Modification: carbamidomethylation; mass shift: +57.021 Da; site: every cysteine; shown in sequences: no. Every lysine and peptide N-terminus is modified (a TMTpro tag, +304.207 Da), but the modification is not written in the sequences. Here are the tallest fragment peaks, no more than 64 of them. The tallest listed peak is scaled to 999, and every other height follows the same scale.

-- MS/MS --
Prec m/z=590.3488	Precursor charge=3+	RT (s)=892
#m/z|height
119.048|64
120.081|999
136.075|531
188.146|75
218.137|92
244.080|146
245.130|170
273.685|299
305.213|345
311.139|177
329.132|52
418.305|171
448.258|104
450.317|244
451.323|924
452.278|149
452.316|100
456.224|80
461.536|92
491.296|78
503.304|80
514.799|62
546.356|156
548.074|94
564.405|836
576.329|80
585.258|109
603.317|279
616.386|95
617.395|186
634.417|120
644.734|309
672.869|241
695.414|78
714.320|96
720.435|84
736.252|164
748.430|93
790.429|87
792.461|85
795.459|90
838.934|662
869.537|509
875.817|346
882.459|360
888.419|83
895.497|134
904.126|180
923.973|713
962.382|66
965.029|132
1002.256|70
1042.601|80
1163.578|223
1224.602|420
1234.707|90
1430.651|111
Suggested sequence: LQAMFFYLK - 99%
Modifications: only the fixed ones | Elemental formula: C74[13C]14H135N13[15N]4O18S | Calculated mass: 1768.0243 Da | Precursor error: +0.2 ppm | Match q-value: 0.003 | From protein: Glycogen debranching enzyme (AGL, P35573) | Location: 988-996 | Taxon: Homo sapiens | Observed mass: 1768.025 Da | Termini: one end was not made by the enzyme
Fragment assignments:
imm F 120.08
imm Y 136.08
tag ion 305.21
b1 418.31
y1 451.32
b2 546.36
y2 564.41
b3 617.40
b4 748.43
b5 895.50

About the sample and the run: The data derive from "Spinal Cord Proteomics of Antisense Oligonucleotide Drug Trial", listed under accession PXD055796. Sample species: Homo sapiens. Experimental condition: run type: fraction series; material: spinal cord tissue; extract: high-pH reversed-phase peptide fraction; fraction: 62. Proteolysis was carried out with trypsin. Fragmentation by HCD; spectra measured on Orbitrap Astral.